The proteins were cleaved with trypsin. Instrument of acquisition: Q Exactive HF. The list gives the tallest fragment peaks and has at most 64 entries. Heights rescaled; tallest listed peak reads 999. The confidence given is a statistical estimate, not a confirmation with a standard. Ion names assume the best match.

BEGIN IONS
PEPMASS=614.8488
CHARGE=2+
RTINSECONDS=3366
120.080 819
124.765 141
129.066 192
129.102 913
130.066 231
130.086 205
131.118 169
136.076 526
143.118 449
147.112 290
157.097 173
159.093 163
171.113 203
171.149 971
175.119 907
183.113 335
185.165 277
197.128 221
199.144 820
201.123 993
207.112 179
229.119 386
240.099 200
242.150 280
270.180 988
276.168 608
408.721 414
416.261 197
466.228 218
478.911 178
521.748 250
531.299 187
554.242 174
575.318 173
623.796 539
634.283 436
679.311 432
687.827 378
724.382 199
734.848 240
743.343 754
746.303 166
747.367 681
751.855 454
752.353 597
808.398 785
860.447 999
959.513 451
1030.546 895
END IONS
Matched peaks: 175.119 -> y1, 276.168 -> y2, 634.283 -> y5, 747.367 -> y6, 860.447 -> y7, 959.513 -> y8, 1030.546 -> y9, 199.144 -> b2, 270.180 -> b3, 171.149 -> a2
Ranked matches:
1. VVAVLLENDTR - 0.99
Modified residues: none
Theoretical neutral mass: 1227.6823 Da
Explained intensity: 36%
Bond coverage: 7 of 10
Order taken from the database: E7-D9